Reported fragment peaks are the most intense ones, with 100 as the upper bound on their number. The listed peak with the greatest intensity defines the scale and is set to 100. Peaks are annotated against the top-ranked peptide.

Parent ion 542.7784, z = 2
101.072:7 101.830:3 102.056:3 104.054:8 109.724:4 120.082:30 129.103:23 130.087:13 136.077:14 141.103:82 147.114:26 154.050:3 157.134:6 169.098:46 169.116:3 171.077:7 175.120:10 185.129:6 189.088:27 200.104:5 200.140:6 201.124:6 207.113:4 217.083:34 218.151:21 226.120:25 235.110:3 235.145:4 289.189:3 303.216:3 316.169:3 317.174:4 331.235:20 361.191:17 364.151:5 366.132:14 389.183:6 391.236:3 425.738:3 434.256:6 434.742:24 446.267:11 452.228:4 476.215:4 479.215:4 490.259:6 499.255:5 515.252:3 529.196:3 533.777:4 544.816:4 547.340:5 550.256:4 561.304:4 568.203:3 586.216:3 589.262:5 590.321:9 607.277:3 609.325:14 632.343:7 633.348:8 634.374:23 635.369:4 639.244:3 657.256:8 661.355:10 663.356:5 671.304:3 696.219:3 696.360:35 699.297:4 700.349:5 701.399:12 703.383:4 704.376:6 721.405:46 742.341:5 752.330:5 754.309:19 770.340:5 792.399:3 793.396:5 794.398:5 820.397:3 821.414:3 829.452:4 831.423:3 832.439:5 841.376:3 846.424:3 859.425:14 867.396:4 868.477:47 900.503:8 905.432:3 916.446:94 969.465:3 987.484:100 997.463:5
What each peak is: 175.12 y1 +R, 303.22 y2 +K, 434.26 y3 +M, 547.34 y4 +L, 634.37 y5 +S, 721.41 y6 +S, 868.48 y7 +F, 434.74 y7(2+), 217.08 b2 +SE, 364.15 b3 +F, 704.38 y6-NH3, 425.74 y7-H2O(2+), 490.26 y8-H2O(2+), 189.09 a2, 533.78 p-H2O(2+), 102.06 Imm-E, 104.05 Imm-M, 120.08 Imm-F
Candidate: SEFSSLMKR
Conf.: 99%
Mods: none; Formula: C46H77N13O15S; Share of listed intensity explained: 25%; Species: Acididesulfobacillus acetoxydans; Neutral mass: 1083.542 Da; Residues whose order the peaks leave open: S1-E2

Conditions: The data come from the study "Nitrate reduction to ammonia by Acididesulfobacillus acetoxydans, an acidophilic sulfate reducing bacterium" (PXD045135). The biological source of the sample is Acididesulfobacillus acetoxydans. Conditions of this sample: strain: DSM 29876; material: cells; medium: anoxic basal medium with glycerol and yeast extract; time: mid-exponential phase; treatment: sulfate as electron acceptor (20 mM sulfate). The digest was prepared with trypsin. MS instrument: Orbitrap Exploris 480 | fragmentation: HCD.